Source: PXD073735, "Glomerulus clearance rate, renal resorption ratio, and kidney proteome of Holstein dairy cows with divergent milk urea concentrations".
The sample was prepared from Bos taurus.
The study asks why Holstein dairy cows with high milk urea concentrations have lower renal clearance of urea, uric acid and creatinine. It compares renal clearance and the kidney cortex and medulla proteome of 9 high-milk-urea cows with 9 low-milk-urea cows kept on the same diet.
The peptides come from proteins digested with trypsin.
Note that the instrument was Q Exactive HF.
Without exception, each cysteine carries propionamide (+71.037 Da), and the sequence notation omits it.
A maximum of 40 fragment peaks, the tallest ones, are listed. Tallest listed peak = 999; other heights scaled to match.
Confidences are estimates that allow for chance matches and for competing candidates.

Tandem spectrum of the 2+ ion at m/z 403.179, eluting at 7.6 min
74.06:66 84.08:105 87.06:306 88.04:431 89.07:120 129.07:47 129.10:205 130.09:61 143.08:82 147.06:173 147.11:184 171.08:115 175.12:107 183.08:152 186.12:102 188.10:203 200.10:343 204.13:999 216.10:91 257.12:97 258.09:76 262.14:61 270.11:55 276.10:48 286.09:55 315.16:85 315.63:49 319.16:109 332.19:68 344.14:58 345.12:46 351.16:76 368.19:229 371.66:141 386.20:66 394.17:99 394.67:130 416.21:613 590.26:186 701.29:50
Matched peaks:
  74.06 Imm-T
  84.08 Imm-K-NH3
  87.06 a1
  88.04 Imm-D
  129.10 y1-H2O
  130.09 y1-NH3
  147.11 y1
  188.10 a2
  216.10 b2
  262.14 y2
  270.11 internal-PGD
  319.16 y3
  394.17 precursor-H2O²⁺
  394.67 precursor-NH3²⁺
  416.21 y4
  590.26 y5
Possible identities: {"NTCPGDK": 0.99}
Modified residues: only the fixed ones
Elemental formula: C31H52N10O13S
Source protein: Serine hydroxymethyltransferase, cytosolic (SHMT1, Q5E9P9)
Species: Bos taurus
Residues the ladder does not order: N1-T2